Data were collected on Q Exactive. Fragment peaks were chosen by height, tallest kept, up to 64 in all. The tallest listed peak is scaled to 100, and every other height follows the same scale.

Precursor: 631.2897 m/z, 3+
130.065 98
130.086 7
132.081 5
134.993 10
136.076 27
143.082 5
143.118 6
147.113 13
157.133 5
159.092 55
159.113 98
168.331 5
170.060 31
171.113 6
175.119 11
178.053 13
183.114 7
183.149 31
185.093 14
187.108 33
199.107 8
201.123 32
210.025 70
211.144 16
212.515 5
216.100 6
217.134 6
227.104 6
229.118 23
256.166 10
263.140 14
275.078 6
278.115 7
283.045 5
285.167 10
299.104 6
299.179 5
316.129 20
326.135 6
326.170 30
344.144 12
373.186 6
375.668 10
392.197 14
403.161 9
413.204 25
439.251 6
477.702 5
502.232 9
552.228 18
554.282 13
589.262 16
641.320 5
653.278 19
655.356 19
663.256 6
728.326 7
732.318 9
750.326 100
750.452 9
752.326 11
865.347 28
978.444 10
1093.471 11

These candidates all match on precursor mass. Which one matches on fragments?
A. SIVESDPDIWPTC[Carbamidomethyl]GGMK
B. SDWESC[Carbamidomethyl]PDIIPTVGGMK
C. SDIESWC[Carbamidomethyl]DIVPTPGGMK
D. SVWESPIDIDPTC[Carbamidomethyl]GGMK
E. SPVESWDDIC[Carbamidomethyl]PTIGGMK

(D)

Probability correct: 99%
Assigned peaks:
m/z 750.33: y7
m/z 159.11: a2
m/z 159.09: immonium W
m/z 187.11: b2
m/z 326.17: internal PID
m/z 865.35: y8
m/z 413.20: internal SPID
m/z 653.28: y6
m/z 552.23: y5
m/z 589.26: b5
m/z 392.20: y4
m/z 554.28: internal PIDID
m/z 147.11: y1
m/z 344.14: internal DID
m/z 1093.47: y10
m/z 978.44: y9
m/z 375.67: y7++
m/z 732.32: y7-H2O
m/z 403.16: internal WES
m/z 502.23: b4
m/z 130.09: y1-NH3
m/z 373.19: b3
m/z 275.08: internal C[Carbamidomethyl]GG
m/z 439.25: internal PIDI